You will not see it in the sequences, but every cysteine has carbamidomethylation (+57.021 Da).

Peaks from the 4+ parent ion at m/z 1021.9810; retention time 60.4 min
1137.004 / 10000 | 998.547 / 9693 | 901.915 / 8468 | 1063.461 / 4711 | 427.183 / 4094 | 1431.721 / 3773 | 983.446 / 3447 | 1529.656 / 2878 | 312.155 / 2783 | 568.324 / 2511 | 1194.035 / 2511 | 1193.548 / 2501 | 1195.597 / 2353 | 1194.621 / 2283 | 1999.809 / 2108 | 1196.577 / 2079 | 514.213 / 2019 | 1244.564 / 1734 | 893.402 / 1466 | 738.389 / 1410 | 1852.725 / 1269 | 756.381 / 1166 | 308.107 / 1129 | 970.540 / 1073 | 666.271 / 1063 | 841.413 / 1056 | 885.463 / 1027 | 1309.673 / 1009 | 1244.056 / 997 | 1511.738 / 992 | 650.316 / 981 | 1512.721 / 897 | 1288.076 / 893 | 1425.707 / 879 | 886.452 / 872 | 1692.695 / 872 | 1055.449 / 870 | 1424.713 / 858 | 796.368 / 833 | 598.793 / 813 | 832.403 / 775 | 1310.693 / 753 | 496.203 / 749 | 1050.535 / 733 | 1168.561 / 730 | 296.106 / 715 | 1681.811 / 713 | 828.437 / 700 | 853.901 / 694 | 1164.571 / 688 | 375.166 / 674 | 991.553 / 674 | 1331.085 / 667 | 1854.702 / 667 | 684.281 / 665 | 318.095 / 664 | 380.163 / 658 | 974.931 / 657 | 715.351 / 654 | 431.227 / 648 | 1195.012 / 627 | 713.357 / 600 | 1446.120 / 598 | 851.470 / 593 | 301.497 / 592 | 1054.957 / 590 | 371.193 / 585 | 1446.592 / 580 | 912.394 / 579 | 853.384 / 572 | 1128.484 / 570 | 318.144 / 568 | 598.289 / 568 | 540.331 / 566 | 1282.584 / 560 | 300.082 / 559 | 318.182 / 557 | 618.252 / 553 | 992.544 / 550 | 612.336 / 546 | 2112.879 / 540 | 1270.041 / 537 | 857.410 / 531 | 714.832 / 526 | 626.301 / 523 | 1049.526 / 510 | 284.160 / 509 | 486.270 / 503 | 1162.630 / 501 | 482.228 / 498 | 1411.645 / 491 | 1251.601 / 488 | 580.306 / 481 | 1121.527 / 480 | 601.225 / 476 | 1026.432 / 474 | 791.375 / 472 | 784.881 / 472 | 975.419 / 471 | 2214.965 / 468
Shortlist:
- FIGIHPYGLPVDDSSTIFCYPNYENPANTCRPDVR: 99%
Elemental formula: C182H266N48O56S2 | Backbone bonds with an ion: 20 of 34
Peak identities: internal-DDS-H2O at 300.082, internal-FC at 308.107, internal-PVD at 312.155, internal-DDS at 318.095, internal-PYG at 318.144, b_3 at 318.182, internal-YPN at 375.166, internal-PVDD at 427.183, internal-PYGL at 431.227, y_4 at 486.270, internal-PVDDS at 514.213, a_5 at 540.331, b_5 at 568.324, internal-PNYEN at 618.252, y_11 2+ at 650.316, y_12 2+ at 714.832, b_14 2+ at 756.381, y_13 2+ at 796.368, b_7 at 828.437, b_16-H2O 2+ at 841.413, y_14 2+ at 853.384, b_8 at 885.463, y_15-NH3 2+ at 893.402, y_15 2+ at 901.915, y_16-NH3 2+ at 974.931, y_16 2+ at 983.446, b_9 at 998.547, y_17-NH3 2+ at 1054.957, y_17 2+ at 1063.461, y_18-NH3 2+ at 1128.484, y_18 2+ at 1137.004, y_10-NH3 at 1168.561, y_19 2+ at 1193.548, y_20 2+ at 1244.056, y_20 2+ isotope at 1244.564, y_11-NH3 at 1282.584, b_12 at 1309.673, y_22 2+ at 1331.085, y_12-NH3 at 1411.645, b_13 at 1424.713, b_13 isotope at 1425.707, y_24 2+ at 1446.120, b_14 at 1511.738, b_16-H2O at 1681.811

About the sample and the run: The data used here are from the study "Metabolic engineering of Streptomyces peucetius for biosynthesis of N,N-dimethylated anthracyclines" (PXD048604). Source species: Streptomyces peucetius subsp. caesius. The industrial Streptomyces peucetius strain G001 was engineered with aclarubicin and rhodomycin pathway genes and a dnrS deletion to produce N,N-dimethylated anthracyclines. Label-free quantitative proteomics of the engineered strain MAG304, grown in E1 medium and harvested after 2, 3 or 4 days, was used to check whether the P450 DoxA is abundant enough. Digestion: trypsin. Data were collected with HCD fragmentation on Q Exactive HF.